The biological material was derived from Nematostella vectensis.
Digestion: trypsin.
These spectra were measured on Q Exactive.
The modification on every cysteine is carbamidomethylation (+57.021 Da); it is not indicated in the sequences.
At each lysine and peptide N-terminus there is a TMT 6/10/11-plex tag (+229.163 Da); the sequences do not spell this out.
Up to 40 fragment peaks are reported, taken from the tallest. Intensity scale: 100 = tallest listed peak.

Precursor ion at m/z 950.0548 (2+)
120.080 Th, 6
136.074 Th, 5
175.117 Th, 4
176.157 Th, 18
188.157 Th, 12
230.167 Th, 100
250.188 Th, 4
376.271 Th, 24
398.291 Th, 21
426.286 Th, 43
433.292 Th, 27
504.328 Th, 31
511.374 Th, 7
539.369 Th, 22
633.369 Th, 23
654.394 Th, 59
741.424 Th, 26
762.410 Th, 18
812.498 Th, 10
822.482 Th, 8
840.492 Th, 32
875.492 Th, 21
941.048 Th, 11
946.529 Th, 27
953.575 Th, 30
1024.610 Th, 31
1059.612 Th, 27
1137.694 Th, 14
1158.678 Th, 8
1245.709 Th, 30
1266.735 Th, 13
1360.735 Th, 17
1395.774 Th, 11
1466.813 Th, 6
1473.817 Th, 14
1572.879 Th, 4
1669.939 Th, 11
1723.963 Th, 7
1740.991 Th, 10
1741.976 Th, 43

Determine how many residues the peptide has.
Residues: 14.

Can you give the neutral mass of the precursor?
It is 1898.095 Da, since (m/z − 1.00728) × 2 gives that value.

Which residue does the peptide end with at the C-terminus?
Lysine [K].

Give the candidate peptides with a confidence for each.
#1 PVIDSVLALEEAGK	confident, 99%

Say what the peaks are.
tag ion	230.17
y1	376.27
a2	398.29
b2	426.29
y2	433.29
y3	504.33
a3	511.37
b3	539.37
y4	633.37
b4	654.39
b5	741.42
y5	762.41
a6	812.50
b6-H2O	822.48
b6	840.49
y6	875.49
prec-H2O^2+	941.05
y7	946.53
b7	953.58
b8	1024.61
y8	1059.61
b9	1137.69
y9	1158.68
y10	1245.71
b10	1266.74
y11	1360.74
b11	1395.77
b12	1466.81
y12	1473.82
y13	1572.88